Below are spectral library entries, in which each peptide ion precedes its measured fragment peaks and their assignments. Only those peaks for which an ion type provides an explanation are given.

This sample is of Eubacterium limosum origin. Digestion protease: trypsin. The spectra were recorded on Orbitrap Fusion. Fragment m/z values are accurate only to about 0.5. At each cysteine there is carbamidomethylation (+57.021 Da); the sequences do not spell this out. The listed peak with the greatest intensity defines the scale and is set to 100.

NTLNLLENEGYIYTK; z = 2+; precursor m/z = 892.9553
[
[411.3,72.58] [y3];
[412.3,15.96] [y3 isotope];
[524.4,51.41] [y4];
[539.4,18.92] [b5-NH3];
[556.4,18.39] [b5];
[651.4,22.31] [b6-H2O];
[652.4,27.85] [b6-NH3];
[669.3,34.64] [b6 or y5-H2O];
[687.5,19.64] [y5];
[744.5,51.59] [y6];
[781.5,30.53] [b7-NH3];
[785.7,25.92] [y13++];
[883.9,99.06] [parent-H2O++];
[987.6,65.00] [y8];
[988.6,17.91] [y8 isotope];
[1041.7,20.61] [b9];
[1116.6,100.00] [y9];
[1117.5,61.01] [y9 isotope];
[1229.7,85.55] [y10];
[1230.7,25.97] [y10 isotope];
[1244.8,21.76] [b11-NH3];
[1261.7,35.82] [b11];
[1342.9,15.00] [y11];
[1356.8,15.58] [b12-H2O];
[1357.8,28.26] [b12-NH3];
[1358.9,16.97] [b12-NH3 isotope];
[1374.7,89.72] [b12];
[1375.8,41.22] [b12 isotope];
[1456.9,37.38] [y12];
[1457.8,16.71] [y12 isotope];
[1537.9,24.96] [b13]
]
Chance of being right: 0.99

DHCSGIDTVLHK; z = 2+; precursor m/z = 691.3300
[
[253.1,21.64] [b2];
[266.3,3.00] [y2-H2O];
[397.2,3.00] [y3];
[413.2,10.67] [b3];
[500.2,2.96] [b4];
[557.3,3.62] [b5];
[565.5,5.07] [y10++];
[597.4,15.52] [y5];
[618.4,18.13] [b11++];
[625.0,12.12] [y11-H2O++];
[634.0,74.80] [y11++];
[652.3,11.55] [b6-H2O];
[670.1,18.19] [b6];
[671.0,5.55] [b6 isotope];
[682.6,100.00] [parent-H2O++];
[712.5,11.69] [y6];
[785.3,9.08] [b7];
[786.3,3.42] [b7 isotope];
[864.6,3.10] [y8-H2O];
[882.6,10.88] [y8];
[969.6,23.35] [y9];
[970.6,11.72] [y9 isotope];
[985.5,5.67] [b9];
[1098.5,15.53] [b10];
[1099.7,5.85] [b10 isotope];
[1111.7,3.74] [y10-H2O];
[1112.7,6.76] [y10-NH3];
[1113.7,3.01] [y10-NH3 isotope];
[1129.7,29.22] [y10];
[1130.6,14.76] [y10 isotope];
[1235.6,5.60] [b11]
]
Chance of being right: 0.99

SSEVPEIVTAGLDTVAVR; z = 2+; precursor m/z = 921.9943
[
[345.2,16.06] [y3];
[721.1,100.00] [y14++];
[742.3,25.98] [b7];
[770.5,14.02] [y15++];
[773.5,19.06] [y7];
[830.5,59.20] [y8];
[831.4,27.53] [y8 isotope];
[841.4,28.22] [b8];
[901.5,43.70] [y9];
[995.6,25.28] [b10-H2O];
[1013.5,40.35] [b10];
[1014.6,15.81] [b10 isotope];
[1101.7,33.37] [y11];
[1102.6,16.68] [y11 isotope];
[1440.9,94.80] [y14];
[1441.8,39.86] [y14 isotope];
[1498.8,14.86] [b15]
]
Chance of being right: 0.99

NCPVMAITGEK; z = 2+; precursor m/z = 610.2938
[
[275.1,32.30] [b2];
[276.2,3.76] [y2];
[434.3,3.40] [y4];
[454.2,2.07] [b4-NH3];
[473.5,7.18] [y9++];
[547.5,3.55] [y5];
[553.5,5.93] [y10++];
[618.4,4.53] [y6];
[619.5,1.71] [y6 isotope];
[749.4,5.63] [y7];
[750.5,2.43] [y7 isotope];
[945.6,100.00] [y9];
[946.6,41.31] [y9 isotope]
]
Chance of being right: 0.99